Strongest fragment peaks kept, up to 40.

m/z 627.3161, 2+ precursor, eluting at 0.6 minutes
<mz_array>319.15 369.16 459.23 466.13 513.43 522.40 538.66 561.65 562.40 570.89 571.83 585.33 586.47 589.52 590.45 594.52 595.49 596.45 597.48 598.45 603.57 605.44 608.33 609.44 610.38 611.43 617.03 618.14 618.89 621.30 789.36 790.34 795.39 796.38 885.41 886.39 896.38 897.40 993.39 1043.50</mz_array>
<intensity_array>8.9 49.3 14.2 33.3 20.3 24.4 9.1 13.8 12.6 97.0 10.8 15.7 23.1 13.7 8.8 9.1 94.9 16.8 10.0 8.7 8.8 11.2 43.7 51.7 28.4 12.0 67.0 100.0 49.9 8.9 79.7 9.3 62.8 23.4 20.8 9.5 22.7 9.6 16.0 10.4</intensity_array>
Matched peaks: y3 369.16, y5 585.33, y7 795.39, y8 896.38, y9 1043.50, y9++ 522.40, y10++ 570.89, b4 459.23, b8 885.41, prec-H2O++ 618.14, y7 isotope 796.38, b8 isotope 886.39, y8 isotope 897.40
Plausible peptides: {"LPM(+15.99)TPITDHGR": "very strong"}
Elemental formula: C53H88N16O17S; Monoisotopic mass: 1252.6234 Da; Backbone bonds with an ion: 6 of 10; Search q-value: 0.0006; Neutral mass: 1252.618 Da

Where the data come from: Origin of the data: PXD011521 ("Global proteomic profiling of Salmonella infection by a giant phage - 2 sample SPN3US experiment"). Cleaved with trypsin. Acquisition was done on LTQ Orbitrap Velos. Expect fragment mass errors of up to 0.5 m/z.